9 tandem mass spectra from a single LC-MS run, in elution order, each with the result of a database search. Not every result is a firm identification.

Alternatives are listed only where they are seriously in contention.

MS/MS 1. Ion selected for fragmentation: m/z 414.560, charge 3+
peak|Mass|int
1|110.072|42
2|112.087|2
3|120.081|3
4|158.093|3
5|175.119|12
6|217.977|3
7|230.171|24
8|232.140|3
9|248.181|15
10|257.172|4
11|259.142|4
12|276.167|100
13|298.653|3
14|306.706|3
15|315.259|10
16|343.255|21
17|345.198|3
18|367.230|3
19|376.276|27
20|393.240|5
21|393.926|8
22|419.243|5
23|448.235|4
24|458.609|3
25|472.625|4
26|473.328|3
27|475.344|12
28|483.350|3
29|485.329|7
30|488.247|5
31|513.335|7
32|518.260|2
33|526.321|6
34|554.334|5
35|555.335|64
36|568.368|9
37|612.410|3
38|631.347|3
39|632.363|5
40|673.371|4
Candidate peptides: {"(tmt)-HNDNIMLR": "95%"}
PTMs: a TMT 6/10/11-plex tag on the N-terminus; Elemental formula: C49[13C]4H89N16[15N]O15S; Calculated monoisotopic mass: 1240.6549 Da; Bonds covered: 4 of 7
Peak assignments: immonium H 110.072, intact tag 230.171, y1 175.119, y3 419.243, b1 367.230, y1-NH3 158.093, b3++ 298.653, immonium R-NH3 112.087

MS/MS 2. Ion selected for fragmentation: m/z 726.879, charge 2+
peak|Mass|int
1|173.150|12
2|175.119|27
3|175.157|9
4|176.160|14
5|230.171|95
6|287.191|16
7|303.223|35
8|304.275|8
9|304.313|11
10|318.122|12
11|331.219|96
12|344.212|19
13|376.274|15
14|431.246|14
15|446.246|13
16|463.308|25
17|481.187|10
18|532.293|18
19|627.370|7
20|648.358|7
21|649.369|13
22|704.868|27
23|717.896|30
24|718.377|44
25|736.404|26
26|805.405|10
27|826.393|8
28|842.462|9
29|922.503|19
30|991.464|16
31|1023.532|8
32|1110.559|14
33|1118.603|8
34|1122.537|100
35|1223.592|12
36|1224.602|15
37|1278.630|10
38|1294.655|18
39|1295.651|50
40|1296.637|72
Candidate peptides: {"(tmt)-TPAQTNIYC(cam)R": "99%"}
PTMs: a TMT 6/10/11-plex tag on the N-terminus and carbamidomethylation on C9; Elemental formula: C59[13C]4H102N17[15N]O19S; Calculated monoisotopic mass: 1451.7394 Da; Bonds covered: 5 of 9
Peak assignments: y9 1122.537, b1 331.219, intact tag 230.171, parent-NH3++ 718.377, a1 303.223, y1 175.119, y2-NH3 318.122, y3-NH3 481.187, b9 1278.630, b6 842.462, y6 826.393, b8 1118.603, b4 627.370

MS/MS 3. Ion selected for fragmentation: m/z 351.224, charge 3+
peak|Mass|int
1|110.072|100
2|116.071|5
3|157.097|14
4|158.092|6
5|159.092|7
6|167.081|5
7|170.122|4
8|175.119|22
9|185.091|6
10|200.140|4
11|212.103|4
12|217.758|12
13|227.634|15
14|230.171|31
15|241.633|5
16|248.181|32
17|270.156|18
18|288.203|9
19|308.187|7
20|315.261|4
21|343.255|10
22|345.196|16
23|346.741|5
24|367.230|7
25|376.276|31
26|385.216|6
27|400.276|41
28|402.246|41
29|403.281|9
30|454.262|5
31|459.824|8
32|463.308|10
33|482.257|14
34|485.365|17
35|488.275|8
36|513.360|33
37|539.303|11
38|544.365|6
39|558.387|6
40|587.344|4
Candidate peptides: {"(tmt)-IGLHNLR": "99%"}
PTMs: a TMT 6/10/11-plex tag on the N-terminus; Elemental formula: C44[13C]4H83N14[15N]O11; Calculated monoisotopic mass: 1050.6501 Da; Bonds covered: 6 of 6
Peak assignments: immonium H 110.072, b2 400.276, y3 402.246, b3 513.360, intact tag 230.171, y1 175.119, y4++ 270.156, a3 485.365, y4 539.303, b1 343.255, y2 288.203, y1-NH3 158.092, y3-NH3 385.216, a1 315.261

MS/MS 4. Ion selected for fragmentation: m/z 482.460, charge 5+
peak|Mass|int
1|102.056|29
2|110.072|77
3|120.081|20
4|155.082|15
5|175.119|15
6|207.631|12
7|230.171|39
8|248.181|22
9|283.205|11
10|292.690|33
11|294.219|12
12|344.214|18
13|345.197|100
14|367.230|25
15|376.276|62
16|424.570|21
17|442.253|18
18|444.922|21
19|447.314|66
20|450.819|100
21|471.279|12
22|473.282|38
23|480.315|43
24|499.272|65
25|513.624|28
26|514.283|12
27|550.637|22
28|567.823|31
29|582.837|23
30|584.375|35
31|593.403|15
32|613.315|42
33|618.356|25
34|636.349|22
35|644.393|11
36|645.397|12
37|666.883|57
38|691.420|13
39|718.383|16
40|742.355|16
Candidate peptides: {"(tmt)-DPGNEQGPIHGHGWLHAK(tmt)": "99%"}
PTMs: a TMT 6/10/11-plex tag on the N-terminus and a TMT 6/10/11-plex tag on K18; Elemental formula: C102[13C]8H164N30[15N]2O29; Calculated monoisotopic mass: 2407.2551 Da; Bonds covered: 11 of 17
Peak assignments: b1 345.197, immonium H 110.072, y2 447.314, b3 499.272, y1 376.276, b4 613.315, intact tag 230.171, y3 584.375, y3++ 292.690, y8++ 567.823, immonium E 102.056, y12+++ 513.624, y9++ 636.349, y9+++ 424.570, b2 442.253, b5 742.355, internal PG 155.082, a3 471.279

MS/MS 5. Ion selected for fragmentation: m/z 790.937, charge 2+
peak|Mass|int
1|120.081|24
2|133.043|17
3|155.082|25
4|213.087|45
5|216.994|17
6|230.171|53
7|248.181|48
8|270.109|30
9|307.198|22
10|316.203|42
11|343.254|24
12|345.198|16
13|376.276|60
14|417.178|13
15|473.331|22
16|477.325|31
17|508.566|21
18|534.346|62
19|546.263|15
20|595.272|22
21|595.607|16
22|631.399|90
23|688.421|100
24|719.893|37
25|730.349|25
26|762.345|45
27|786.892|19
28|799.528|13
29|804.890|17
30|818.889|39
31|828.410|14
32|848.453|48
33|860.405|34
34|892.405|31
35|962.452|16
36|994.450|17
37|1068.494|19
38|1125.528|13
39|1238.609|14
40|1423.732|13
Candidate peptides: {"(tmt)-LLGSGYGGLAGGSSR": "60%"}
Peak assignments: intact tag 230.171, b1 343.254, y12 1068.494, y14 1238.609, y13 1125.528

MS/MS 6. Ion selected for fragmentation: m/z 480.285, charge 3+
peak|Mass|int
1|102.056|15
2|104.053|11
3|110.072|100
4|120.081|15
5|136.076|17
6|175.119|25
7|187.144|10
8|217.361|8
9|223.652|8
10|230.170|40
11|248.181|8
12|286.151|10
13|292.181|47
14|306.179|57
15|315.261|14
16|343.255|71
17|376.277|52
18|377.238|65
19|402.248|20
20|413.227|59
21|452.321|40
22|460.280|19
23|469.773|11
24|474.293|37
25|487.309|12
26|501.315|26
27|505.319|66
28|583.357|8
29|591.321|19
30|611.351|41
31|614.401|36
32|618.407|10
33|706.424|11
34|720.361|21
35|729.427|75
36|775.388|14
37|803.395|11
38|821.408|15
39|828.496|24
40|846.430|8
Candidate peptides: {"(tmt)-FPHVDLVVQR": "99%"}
PTMs: a TMT 6/10/11-plex tag on the N-terminus; Elemental formula: C64[13C]4H108N17[15N]O16; Calculated monoisotopic mass: 1437.8295 Da; Bonds covered: 8 of 9
Peak assignments: immonium H 110.072, y6 729.427, b1 377.238, b5++ 413.227, b3++ 306.179, b3 611.351, intact tag 230.170, b2 474.293, y5 614.401, y4 501.315, y1 175.119, y7 828.496, y3 402.248, immonium F 120.081, b6++ 469.773, y2-NH3 286.151, a3 583.357

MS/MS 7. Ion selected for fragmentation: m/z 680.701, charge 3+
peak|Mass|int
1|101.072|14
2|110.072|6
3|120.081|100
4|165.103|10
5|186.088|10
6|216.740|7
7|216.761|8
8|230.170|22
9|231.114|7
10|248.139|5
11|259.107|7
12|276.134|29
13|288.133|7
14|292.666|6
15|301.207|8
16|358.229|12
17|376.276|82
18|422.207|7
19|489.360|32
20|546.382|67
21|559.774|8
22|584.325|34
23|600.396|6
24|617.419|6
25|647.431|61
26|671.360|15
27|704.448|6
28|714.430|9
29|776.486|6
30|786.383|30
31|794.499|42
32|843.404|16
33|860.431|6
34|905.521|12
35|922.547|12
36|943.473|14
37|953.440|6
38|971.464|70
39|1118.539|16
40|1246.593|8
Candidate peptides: {"(tmt)-AGPESDGQFQFTGIK(tmt)": "99%"}
PTMs: a TMT 6/10/11-plex tag on the N-terminus and a TMT 6/10/11-plex tag on K15; Elemental formula: C86[13C]8H144N20[15N]2O28; Calculated monoisotopic mass: 2039.0730 Da; Bonds covered: 13 of 14
Peak assignments: immonium F 120.081, y1 376.276, b8 971.464, y3 546.382, y4 647.431, y5 794.499, b4 584.325, y2 489.360, b6 786.383, internal QF 276.134, intact tag 230.170, b7 843.404, b9 1118.539, b5 671.360, a8 943.473, immonium Q 101.072, b2 358.229, internal GQ 186.088, b10 1246.593, b1 301.207, y5-H2O 776.486, internal QF-CO 248.139

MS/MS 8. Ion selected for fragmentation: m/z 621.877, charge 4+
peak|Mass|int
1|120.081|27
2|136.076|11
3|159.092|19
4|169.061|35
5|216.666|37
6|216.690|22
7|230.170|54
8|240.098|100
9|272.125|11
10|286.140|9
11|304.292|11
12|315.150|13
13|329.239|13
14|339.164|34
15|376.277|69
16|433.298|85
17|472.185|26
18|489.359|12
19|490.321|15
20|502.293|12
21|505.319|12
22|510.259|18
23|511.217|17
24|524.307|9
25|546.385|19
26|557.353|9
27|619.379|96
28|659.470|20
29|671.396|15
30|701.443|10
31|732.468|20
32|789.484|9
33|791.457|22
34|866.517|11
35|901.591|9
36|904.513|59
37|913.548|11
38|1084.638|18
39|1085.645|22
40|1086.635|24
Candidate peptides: {"(tmt)-EVVNIQTWINK(tmt)PDIK(tmt)": "90%"}
PTMs: a TMT 6/10/11-plex tag on the N-terminus, a TMT 6/10/11-plex tag on K11 and a TMT 6/10/11-plex tag on K15; Elemental formula: C106[13C]12H193N24[15N]3O30; Calculated monoisotopic mass: 2483.4720 Da; Bonds covered: 5 of 14
Peak assignments: y1 376.277, intact tag 230.170, immonium W 159.092, b4 671.396, y2 489.359, y4 701.443, b3 557.353

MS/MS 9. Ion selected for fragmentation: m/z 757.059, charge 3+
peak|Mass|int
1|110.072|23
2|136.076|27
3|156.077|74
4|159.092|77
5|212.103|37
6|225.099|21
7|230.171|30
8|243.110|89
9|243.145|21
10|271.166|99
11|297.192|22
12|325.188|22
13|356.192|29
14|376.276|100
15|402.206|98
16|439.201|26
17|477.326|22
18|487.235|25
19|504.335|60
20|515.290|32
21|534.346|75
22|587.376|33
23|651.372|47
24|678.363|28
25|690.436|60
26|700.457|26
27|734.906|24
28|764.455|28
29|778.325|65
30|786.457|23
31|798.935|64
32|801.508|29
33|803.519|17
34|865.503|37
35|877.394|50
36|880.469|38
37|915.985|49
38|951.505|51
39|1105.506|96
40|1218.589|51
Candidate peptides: {"(tmt)-DC(cam)GTDVLDLWTLM(ox)QK(tmt)": "99%"}
PTMs: a TMT 6/10/11-plex tag on the N-terminus, carbamidomethylation on C2, oxidation on M13 and a TMT 6/10/11-plex tag on K15; Elemental formula: C93[13C]8H163N21[15N]2O31S2; Calculated monoisotopic mass: 2268.1536 Da; Bonds covered: 9 of 14
Peak assignments: y1 376.276, b8 1105.506, immonium W 159.092, b5 778.325, y2 504.335, b9 1218.589, b6 877.394, y3 651.372, y5 865.503, y3-CH4SO 587.376, intact tag 230.171, y5-CH4SO 801.508, y4 764.455, y4-CH4SO 700.457

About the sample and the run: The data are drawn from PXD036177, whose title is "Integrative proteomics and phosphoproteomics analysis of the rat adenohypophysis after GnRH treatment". The sample was obtained from Rattus norvegicus. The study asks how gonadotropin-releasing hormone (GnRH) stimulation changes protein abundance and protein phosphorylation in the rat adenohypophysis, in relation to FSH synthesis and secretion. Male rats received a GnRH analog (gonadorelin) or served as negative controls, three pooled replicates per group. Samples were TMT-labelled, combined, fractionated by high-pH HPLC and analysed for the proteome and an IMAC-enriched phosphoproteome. Recorded for this sample: material: adenohypophysis; multiplexed conditions: negative control and GnRH (gonadorelin) treated. The digesting enzyme was trypsin. Fragmentation: HCD; instrument: Q Exactive HF.